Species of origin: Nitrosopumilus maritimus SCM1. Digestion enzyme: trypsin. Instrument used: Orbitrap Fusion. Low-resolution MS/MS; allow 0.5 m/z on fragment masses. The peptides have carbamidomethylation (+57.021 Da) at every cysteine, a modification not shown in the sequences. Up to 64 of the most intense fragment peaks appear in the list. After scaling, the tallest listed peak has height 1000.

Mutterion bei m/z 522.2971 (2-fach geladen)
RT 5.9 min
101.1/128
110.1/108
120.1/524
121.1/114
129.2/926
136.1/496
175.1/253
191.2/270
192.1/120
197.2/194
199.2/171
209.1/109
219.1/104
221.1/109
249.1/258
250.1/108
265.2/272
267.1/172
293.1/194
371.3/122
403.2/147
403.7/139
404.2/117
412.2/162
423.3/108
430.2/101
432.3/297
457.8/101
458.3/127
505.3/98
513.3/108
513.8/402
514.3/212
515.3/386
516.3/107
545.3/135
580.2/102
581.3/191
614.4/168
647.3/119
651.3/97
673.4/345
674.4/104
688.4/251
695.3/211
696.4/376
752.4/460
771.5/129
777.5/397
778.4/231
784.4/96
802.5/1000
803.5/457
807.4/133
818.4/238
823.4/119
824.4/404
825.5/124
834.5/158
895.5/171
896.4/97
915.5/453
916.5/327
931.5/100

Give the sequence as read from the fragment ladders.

A neutral mass of 1042.580 Da follows from the precursor at m/z 522.2971 with charge 2+.

Stepping through the y ions from the C-terminus, beginning from water plus a proton (19.018):
y1 175.1: +156.1 = R
y(n) 432.3: +257.2 = a gap that could be A + W, or C(+57.02) + P, or E + K/Q, or R + T
y(n) 545.3: +113.0 = L/I
y(n) 673.4: +128.1 = K/Q
y(n) 802.5: +129.1 = E
y(n) 915.5: +113.0 = L/I
Intact peptide (MH+) less the final y ion: 128.1 = K/Q

That gives (K/Q)LE(K/Q)L{257.2}R; these steps do not settle the rest. Mass does not tell L from I, so L stands for either.

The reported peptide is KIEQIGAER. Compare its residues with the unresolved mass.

The gap of 257.2 is GAE, calculated 257.101.
The peptide's calculated mass is 1042.577 Da.

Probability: 0.99
Interpreted peaks: 175.1 = y_1; 432.3 = y_4; 545.3 = y_5; 673.4 = y_6; 802.5 = y_7; 915.5 = y_8; 458.3 = y_8^2; 371.3 = b_3; 651.3 = b_6-H2O; 101.1 = a_1; 513.3 = prec-H2O^2; 674.4 = y_6 iso1; 803.5 = y_7 iso1; 916.5 = y_8 iso1